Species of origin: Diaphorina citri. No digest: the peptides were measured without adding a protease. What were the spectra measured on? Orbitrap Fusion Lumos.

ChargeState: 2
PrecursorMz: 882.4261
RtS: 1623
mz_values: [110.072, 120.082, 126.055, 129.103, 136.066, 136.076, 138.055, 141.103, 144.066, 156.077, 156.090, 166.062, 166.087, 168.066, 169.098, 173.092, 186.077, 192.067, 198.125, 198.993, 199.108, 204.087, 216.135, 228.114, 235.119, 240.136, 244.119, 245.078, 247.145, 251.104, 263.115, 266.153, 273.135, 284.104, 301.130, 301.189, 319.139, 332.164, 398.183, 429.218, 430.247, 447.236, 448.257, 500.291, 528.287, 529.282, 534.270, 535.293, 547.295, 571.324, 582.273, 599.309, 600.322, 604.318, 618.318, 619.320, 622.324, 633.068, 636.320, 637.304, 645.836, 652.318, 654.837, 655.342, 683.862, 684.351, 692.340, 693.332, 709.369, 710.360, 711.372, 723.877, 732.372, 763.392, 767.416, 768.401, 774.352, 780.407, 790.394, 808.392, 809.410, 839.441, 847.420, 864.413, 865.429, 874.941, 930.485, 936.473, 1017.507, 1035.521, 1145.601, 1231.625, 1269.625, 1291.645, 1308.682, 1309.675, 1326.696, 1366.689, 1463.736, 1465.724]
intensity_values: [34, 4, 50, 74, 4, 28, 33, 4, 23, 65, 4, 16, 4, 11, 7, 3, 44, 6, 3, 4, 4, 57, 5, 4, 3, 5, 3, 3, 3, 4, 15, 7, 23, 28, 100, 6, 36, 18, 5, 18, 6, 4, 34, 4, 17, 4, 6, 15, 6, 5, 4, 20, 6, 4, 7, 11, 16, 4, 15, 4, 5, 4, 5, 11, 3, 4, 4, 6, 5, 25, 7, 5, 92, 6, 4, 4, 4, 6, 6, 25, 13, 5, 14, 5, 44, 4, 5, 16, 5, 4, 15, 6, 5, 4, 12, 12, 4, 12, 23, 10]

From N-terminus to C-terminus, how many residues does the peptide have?
It has 15 residues.

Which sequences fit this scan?
1. YHPPAYVAPAYSKYH - highly likely, 90%

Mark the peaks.
156.08 -> y1, 319.14 -> y2, 447.24 -> y3, 534.27 -> y4, 865.43 -> y7, 936.47 -> y8, 1035.52 -> y9, 1269.63 -> y11, 1366.69 -> y12, 1463.74 -> y13, 732.37 -> y13++, 301.13 -> b2, 398.18 -> b3, 847.42 -> y7-H2O, 1017.51 -> y9-H2O, 273.14 -> a2, 240.14 -> internal APA, 266.15 -> internal PPA, 332.16 -> internal PAY, 429.22 -> internal PPAY, 528.29 -> internal PPAYV, 110.07 -> immonium H, 136.08 -> immonium Y